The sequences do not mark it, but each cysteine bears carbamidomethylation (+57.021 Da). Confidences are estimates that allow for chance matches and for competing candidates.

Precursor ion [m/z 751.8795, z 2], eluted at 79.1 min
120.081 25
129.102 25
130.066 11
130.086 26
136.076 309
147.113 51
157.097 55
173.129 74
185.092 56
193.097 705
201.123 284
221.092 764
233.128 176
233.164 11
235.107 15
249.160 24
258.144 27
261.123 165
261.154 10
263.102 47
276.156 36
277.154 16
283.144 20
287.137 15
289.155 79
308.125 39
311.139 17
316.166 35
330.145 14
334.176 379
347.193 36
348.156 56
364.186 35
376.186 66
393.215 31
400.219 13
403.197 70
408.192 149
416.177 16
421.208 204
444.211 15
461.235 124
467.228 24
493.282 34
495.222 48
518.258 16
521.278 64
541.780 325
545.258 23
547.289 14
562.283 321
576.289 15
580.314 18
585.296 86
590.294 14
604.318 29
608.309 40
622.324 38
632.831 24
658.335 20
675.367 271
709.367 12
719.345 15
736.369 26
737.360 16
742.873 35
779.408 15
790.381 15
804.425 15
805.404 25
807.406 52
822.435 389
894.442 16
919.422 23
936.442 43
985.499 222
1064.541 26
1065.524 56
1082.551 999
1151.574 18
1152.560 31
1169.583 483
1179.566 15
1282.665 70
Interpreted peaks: y1 +K at 147.113 | y2 +E at 276.156 | y3 +A at 347.193 | y4 +N at 461.235 | y5 +T at 562.283 | y6 +I at 675.367 | y7 +F at 822.435 | y8 +Y at 985.499 | y9 +P at 1082.551 | y9++ at 541.780 | y10 +S at 1169.583 | y10++ at 585.296 | y11 +L at 1282.665 | b2 +GY at 221.092 | b3 +L at 334.176 | b4 +S at 421.208 | b5 +P at 518.258 | y1-H2O at 129.102 | y1-NH3 at 130.086 | y2-H2O at 258.144 | y4-NH3 at 444.211 | y5-NH3 at 545.258 | y6-NH3 at 658.335 | y7-H2O at 804.425 | y7-NH3 at 805.404 | y9-H2O at 1064.541 | y9-NH3 at 1065.524 | y10-H2O at 1151.574 | y10-NH3 at 1152.560 | y10-H2O++ at 576.289 | y11-H2O++ at 632.831 | b3-H2O at 316.166 | b4-H2O at 403.197 | a2 at 193.097 | a4 at 393.215 | precursor-H2O++ at 742.873 | internal SP-CO at 157.097 | internal LS-CO at 173.129 | internal SP at 185.092 | internal LS at 201.123 | internal PY-CO at 233.128 | internal YL-CO at 249.160 | internal PY at 261.123 | internal YL at 277.154 | internal YF-CO at 283.144 | internal TNA at 287.137 | internal YF at 311.139 | internal SPY-H2O at 330.145 | internal SPY at 348.156 | internal YLS at 364.186 | internal ITNA at 400.219 | internal PYF at 408.192 | internal TNAE at 416.177 | internal SPYF at 495.222 | internal PYFI at 521.278 | internal PYFIT at 622.324 | internal PYFITN at 736.369 | F immonium at 120.081 | Y immonium at 136.076
Suggested sequence: GYLSPYFITNAEK
Estimated probability: 0.99
Also possible: nothing close
PTMs: none; Formula: C71H103N15O21; Theoretical neutral mass: 1501.7453 Da; Error: -0.6 ppm; Matched intensity: 92%; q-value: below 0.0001; Measured neutral mass: 1501.744 Da; Residues the ladder does not order: G1-Y2

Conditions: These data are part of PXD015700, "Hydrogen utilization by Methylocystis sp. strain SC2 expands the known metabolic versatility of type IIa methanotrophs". The sample originates from Methylocystis hydrogenophila. Sample details: strain: SC2; material: cells. Proteolytic enzyme: trypsin. Instrument used: Q Exactive.